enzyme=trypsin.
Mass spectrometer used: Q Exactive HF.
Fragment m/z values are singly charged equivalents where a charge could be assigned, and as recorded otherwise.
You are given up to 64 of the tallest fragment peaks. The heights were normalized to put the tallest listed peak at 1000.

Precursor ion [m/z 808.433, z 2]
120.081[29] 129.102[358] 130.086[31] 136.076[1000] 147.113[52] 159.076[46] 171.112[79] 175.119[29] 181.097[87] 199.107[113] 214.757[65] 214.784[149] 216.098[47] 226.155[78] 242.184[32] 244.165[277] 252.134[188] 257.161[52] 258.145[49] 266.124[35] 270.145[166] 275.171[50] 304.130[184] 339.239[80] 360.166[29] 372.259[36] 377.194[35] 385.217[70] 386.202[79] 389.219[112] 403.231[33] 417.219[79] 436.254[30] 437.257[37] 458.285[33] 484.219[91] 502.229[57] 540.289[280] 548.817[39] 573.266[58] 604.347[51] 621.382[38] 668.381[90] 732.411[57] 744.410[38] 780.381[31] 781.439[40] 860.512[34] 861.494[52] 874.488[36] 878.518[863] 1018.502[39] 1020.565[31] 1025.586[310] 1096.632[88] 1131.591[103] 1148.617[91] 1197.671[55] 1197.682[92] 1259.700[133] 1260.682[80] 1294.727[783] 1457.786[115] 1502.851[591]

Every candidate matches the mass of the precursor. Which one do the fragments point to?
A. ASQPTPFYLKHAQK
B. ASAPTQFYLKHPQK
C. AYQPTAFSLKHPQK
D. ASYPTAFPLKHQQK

D fits best.

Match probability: 0.99
Marked peaks: 147.113: y1+ | 275.171: y2+ | 403.231: y3+ | 540.289: y4+ | 668.381: y5+ | 878.518: y7+ | 1025.586: y8+ | 1096.632: y9+ | 548.817: y9++ | 1197.671: y10+ | 1294.727: y11+ | 1457.786: y12+ | 159.076: b2+ | 129.102: y1-H2O+ | 130.086: y1-NH3+ | 257.161: y2-H2O+ | 258.145: y2-NH3+ | 385.217: y3-H2O+ | 386.202: y3-NH3+ | 861.494: y7-NH3+ | 304.130: b3-H2O+ | 502.229: b5-H2O+ | 573.266: b6-H2O+ | 171.112: internal-PT-CO | 181.097: internal-PT-H2O | 199.107: internal-PT | 242.184: internal-LK | 252.134: internal-PTA-H2O | 266.124: internal-HQ | 270.145: internal-PTA | 339.239: internal-PLK | 732.411: internal-PLKHQQ | 120.081: immonium F | 136.076: immonium Y